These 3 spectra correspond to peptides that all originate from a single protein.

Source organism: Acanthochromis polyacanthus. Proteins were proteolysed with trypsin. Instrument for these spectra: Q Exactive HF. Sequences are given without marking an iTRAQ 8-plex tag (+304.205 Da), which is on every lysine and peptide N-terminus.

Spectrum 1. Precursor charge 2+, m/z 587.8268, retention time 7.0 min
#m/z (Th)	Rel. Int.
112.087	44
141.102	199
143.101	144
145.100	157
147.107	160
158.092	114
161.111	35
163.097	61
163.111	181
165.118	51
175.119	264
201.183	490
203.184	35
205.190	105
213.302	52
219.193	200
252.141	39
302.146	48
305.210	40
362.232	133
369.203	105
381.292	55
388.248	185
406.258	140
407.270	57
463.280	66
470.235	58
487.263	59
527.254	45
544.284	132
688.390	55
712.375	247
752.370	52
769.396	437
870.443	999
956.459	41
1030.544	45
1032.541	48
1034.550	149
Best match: TGPAGPAGSR (confidence 0.99)
Labelled peaks: 112.09 (imm R-NH3); 158.09 (y1-NH3); 175.12 (y1); 302.15 (y3-NH3); 305.21 (tag ion); 406.26 (b1); 463.28 (b2); 470.24 (y5-NH3); 487.26 (y5); 527.25 (y6-NH3); 544.28 (y6); 688.39 (b5); 712.38 (y8); 752.37 (y9-NH3); 769.40 (y9)

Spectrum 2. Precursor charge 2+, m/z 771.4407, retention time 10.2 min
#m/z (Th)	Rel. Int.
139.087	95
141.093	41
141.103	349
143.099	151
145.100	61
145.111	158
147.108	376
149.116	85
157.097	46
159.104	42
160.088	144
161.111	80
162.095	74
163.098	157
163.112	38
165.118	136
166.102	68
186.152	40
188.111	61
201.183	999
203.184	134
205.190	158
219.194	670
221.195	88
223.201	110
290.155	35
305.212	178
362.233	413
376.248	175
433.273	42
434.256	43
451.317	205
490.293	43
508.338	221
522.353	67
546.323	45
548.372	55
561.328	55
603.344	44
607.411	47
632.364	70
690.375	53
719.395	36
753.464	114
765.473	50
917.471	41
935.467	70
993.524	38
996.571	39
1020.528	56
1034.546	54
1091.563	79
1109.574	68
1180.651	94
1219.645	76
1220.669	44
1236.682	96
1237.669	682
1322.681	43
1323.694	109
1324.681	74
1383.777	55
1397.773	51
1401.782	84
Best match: GPSGSSGTVGK (confidence 0.99)
Labelled peaks: 305.21 (tag ion); 362.23 (b1); 451.32 (y1); 508.34 (y2); 546.32 (b3); 603.34 (b4); 607.41 (y3); 690.38 (b5); 765.47 (y5); 917.47 (b8-H2O); 935.47 (b8); 996.57 (y8); 1034.55 (b9); 1091.56 (b10); 1180.65 (y10)

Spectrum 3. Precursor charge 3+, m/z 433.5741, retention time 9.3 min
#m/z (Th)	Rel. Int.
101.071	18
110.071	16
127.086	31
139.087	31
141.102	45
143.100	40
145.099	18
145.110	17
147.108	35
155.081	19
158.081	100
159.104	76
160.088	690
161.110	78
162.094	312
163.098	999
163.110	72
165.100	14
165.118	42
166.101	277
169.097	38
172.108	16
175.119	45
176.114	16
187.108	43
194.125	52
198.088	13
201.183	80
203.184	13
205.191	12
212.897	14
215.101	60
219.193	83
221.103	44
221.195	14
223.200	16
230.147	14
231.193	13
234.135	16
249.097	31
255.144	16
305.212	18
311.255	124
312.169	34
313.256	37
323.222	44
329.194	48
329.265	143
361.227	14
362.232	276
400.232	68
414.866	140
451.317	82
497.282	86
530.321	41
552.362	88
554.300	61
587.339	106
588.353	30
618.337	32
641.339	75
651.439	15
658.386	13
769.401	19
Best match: GPAGASGPAGPR (confidence 0.99)
Labelled peaks: 165.10 (y3(2+)); 175.12 (y1); 255.14 (y2-NH3); 305.21 (tag ion); 312.17 (y3-NH3); 329.19 (y3); 362.23 (b1); 400.23 (y4); 497.28 (y5); 530.32 (b3); 554.30 (y6); 587.34 (b4); 641.34 (y7); 658.39 (b5); 769.40 (y9)

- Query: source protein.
  Collagen, type I, alpha 1b (A0A3Q1ERK6).

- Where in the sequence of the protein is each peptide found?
  TGPAGPAGSR (491-500), GPAGASGPAGPR (1007-1018), GPSGSSGTVGK (1019-1029).

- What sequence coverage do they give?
  The covered part amounts to 33 of 1335 residues (2%).